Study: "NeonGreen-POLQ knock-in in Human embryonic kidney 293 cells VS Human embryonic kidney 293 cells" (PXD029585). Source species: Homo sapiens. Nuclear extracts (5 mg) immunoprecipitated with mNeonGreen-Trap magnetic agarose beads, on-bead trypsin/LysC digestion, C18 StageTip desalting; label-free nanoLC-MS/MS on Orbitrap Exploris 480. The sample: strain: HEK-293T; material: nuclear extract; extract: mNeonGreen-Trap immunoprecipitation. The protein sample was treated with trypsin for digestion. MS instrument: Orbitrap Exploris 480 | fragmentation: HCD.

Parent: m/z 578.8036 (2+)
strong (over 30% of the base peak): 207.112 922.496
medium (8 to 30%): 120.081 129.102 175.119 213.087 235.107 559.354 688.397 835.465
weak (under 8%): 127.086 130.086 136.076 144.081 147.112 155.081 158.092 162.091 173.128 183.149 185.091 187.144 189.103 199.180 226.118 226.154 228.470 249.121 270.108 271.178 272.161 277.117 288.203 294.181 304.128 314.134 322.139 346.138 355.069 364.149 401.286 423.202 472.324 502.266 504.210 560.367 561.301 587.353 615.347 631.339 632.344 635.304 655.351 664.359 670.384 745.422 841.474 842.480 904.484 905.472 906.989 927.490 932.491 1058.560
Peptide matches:
#1 SFSFESALIR 0.99
PTMs: none
Elemental formula: C53H81N13O16
Mass error: +0.2 ppm
Intensity explained: 77%
Bond coverage: 8 of 9
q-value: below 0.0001
Protein: Zinc finger protein 345 (ZNF345, Q14585)
Residues: 182-191
Organism: Homo sapiens
Order taken from the database: S1-F2
Annotation:
* 207.112 = a2
* 922.496 = y8
* 688.397 = y6
* 120.081 = imm(F)
* 559.354 = y5
* 235.107 = b2
* 835.465 = y7
* 175.119 = y1
* 304.128 = b3-H2O
* 472.324 = y4
* 322.139 = b3
* 904.484 = y8-H2O
* 670.384 = y6-H2O
* 288.203 = y2
* 401.286 = y3
* 277.117 = internal-FE
* 364.149 = internal-SFE
* 271.178 = y2-NH3
* 346.138 = internal-SFE-H2O
* 905.472 = y8-NH3
* 249.121 = internal-FE-CO
* 272.161 = internal-SAL
* 158.092 = y1-NH3